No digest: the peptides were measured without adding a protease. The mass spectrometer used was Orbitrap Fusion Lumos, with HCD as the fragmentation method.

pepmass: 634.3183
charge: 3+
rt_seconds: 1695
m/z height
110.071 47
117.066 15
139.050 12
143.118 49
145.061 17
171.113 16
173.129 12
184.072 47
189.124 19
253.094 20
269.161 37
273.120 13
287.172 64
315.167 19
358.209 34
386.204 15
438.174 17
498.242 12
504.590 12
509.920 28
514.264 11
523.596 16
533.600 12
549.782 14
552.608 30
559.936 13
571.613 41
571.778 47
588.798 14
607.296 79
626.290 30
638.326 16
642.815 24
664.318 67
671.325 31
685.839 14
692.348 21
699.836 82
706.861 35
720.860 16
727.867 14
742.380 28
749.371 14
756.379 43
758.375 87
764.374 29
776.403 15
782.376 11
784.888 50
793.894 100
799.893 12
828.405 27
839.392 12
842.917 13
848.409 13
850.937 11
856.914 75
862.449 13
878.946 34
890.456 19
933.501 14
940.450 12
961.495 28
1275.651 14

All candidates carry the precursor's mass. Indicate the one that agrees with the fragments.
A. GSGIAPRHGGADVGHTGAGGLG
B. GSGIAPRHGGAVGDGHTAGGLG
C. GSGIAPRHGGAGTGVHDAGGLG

C, which is GSGIAPRHGGAGTGVHDAGGLG.

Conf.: firm
Identified fragments: 793.894 y18 2+ | 758.375 y17 2+ | 856.914 b20 2+ | 287.172 a4 | 784.888 y18-H2O 2+ | 110.071 H immonium | 184.072 b3-H2O | 706.861 b16 2+ | 878.946 y20 2+ | 358.209 a5 | 626.290 y7 | 764.374 b17 2+ | 961.495 b11 | 828.405 b19 2+ | 253.094 internal HD | 315.167 b4 | 890.456 b10 | 189.124 y2 | 145.061 b2 | 638.326 b15 2+ | 171.113 y2-H2O | 386.204 b5 | 117.066 a2 | 749.371 y17-H2O 2+ | 1275.651 b15 | 933.501 a11 | 588.798 b14 2+ | 848.409 b20-NH3 2+ | 799.893 b18 2+ | 940.450 y11 | 782.376 y9